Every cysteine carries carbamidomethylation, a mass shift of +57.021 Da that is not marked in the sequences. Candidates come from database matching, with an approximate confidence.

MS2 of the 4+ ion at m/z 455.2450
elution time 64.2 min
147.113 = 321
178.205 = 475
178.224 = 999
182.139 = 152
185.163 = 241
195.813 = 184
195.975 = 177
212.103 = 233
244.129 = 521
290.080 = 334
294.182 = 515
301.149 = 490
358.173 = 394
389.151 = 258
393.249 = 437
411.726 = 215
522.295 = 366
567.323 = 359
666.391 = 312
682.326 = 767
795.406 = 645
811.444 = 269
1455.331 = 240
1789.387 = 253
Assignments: y1 = 147.11, y2 = 294.18, y3 = 393.25, y4 = 522.30, y5 = 682.33, y6 = 795.41, b2 = 358.17, internal CEV = 389.15, internal PNK(+114.04)L = 567.32, internal PNK(+114.04)LV = 666.39
Match: K(+114.04)DPNK(+114.04)LVLCEVFK
Estimated probability: 90%
Elemental formula: C80H132N22O24S
Error: +0.2 ppm
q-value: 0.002
Protein: Glutamine synthetase (GLUL, P15104)
Protein positions: 91-103
Protein's organism: Homo sapiens
Neutral mass: 1816.951 Da
Order not fixed by the main ion series: K1-D2, P3-V7

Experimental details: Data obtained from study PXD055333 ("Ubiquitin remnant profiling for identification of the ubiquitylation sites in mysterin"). The sample originates from Homo sapiens. Peptides were generated by digestion with trypsin. Fragmentation: HCD; instrument: Orbitrap Fusion Lumos.